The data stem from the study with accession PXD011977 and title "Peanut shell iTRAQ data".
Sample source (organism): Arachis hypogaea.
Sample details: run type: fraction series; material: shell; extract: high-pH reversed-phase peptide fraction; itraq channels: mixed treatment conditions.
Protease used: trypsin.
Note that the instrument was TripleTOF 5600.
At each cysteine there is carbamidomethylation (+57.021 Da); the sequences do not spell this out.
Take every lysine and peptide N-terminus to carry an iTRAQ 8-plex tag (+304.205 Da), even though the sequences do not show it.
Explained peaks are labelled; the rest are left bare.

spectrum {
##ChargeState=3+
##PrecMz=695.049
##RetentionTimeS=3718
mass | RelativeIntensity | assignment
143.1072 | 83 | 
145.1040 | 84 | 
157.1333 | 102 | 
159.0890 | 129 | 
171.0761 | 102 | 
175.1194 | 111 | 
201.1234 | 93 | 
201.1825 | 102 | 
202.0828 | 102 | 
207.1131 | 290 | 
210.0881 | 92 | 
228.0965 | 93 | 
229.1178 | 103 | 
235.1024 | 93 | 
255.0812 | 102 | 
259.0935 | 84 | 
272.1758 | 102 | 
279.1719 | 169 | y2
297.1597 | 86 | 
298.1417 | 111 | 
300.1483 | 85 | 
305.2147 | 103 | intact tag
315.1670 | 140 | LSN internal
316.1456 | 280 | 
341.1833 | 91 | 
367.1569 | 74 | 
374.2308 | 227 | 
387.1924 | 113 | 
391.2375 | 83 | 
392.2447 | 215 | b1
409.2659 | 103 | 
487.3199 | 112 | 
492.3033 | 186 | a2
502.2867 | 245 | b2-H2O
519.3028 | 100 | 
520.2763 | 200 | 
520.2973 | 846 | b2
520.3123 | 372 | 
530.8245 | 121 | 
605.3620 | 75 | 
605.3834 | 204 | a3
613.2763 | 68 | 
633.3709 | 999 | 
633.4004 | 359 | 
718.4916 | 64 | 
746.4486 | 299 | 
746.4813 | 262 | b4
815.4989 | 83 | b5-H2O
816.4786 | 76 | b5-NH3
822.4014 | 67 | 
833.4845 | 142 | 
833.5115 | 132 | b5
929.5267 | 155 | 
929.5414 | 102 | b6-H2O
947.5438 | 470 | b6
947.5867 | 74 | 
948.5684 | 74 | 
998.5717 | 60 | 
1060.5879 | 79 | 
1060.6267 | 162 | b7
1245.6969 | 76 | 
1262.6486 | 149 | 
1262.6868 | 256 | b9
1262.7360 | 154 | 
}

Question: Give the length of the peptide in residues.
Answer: Its length is 17 residues.

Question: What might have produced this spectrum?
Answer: SQILSNLSDLALGTSFL (very high)